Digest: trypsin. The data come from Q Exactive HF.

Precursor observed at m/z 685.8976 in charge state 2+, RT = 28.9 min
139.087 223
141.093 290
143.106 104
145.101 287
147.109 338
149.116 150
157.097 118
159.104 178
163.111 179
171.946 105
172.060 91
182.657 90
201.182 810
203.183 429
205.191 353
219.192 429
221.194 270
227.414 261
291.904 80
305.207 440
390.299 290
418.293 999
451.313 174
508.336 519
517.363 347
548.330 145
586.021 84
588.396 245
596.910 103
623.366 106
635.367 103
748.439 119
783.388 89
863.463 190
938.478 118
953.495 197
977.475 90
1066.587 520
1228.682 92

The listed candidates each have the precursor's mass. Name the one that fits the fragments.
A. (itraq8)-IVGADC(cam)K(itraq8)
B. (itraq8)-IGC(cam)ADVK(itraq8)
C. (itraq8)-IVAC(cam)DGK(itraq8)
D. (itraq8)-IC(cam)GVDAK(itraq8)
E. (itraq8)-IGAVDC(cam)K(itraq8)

(itraq8)-IVAC(cam)DGK(itraq8), listed as C.

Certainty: 99%
Fragment ions: 390.299 a1, 418.293 b1, 451.313 y1, 508.336 y2, 517.363 b2, 588.396 b3, 623.366 y3, 748.439 b4, 783.388 y4, 863.463 b5, 953.495 y6